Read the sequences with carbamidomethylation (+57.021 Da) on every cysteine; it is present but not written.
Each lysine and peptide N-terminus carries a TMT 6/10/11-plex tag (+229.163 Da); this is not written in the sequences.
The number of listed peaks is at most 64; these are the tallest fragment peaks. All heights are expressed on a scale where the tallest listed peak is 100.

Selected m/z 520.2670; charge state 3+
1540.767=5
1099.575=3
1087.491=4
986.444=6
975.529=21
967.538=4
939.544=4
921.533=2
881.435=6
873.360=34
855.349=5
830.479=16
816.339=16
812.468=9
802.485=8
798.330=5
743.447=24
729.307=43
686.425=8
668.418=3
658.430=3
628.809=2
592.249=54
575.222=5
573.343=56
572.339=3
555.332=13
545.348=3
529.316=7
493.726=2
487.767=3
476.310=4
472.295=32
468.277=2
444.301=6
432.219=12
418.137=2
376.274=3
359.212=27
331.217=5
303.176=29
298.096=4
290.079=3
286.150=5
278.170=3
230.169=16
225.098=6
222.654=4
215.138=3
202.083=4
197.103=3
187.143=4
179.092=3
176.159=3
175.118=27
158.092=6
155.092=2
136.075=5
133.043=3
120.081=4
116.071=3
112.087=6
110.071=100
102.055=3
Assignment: EITIGSHCEQR (near certain)
Modified residues: only the fixed ones
Chemical formula: C61[13C]4H108N19[15N]O22S
Precursor error: +1.2 ppm
Matched intensity: 87%
Bonds covered: 10 of 10
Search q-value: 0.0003
From protein: PPM-type phosphatase domain-containing protein (NEMVEDRAFT_v1g125727, A7SP69)
Location: 150-160
Protein's organism: Nematostella vectensis
Neutral mass: 1557.779 Da
Residues the ladder does not order: none
Fragment annotation:
m/z 102.055: imm. E
m/z 110.071: imm. H
m/z 112.087: imm. R-NH3
m/z 133.043: imm. C(cam)
m/z 158.092: y1-NH3
m/z 175.118: y1
m/z 187.143: int IT-CO
m/z 197.103: int SH-CO
m/z 215.138: int IT
m/z 225.098: int SH
m/z 230.169: intact tag
m/z 286.150: y2-NH3
m/z 290.079: int CE
m/z 298.096: int HC
m/z 303.176: y2
m/z 331.217: a1
m/z 359.212: b1
m/z 418.137: int CEQ
m/z 432.219: y3
m/z 444.301: a2
m/z 472.295: b2
m/z 493.726: y8^2
m/z 545.348: a3
m/z 555.332: b3-H2O
m/z 573.343: b3
m/z 575.222: y4-NH3
m/z 592.249: y4
m/z 628.809: b9^2
m/z 658.430: a4
m/z 668.418: b4-H2O
m/z 686.425: b4
m/z 729.307: y5
m/z 743.447: b5
m/z 798.330: y6-H2O
m/z 802.485: a6
m/z 812.468: b6-H2O
m/z 816.339: y6
m/z 830.479: b6
m/z 855.349: y7-H2O
m/z 873.360: y7
m/z 939.544: a7
m/z 967.538: b7
m/z 986.444: y8
m/z 1087.491: y9

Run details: The sample was obtained from Nematostella vectensis. Recorded for this sample: material: decellularized mesoglea (extracellular matrix). The protein sample was treated with trypsin for digestion. The experiment used Q Exactive as its mass spectrometer.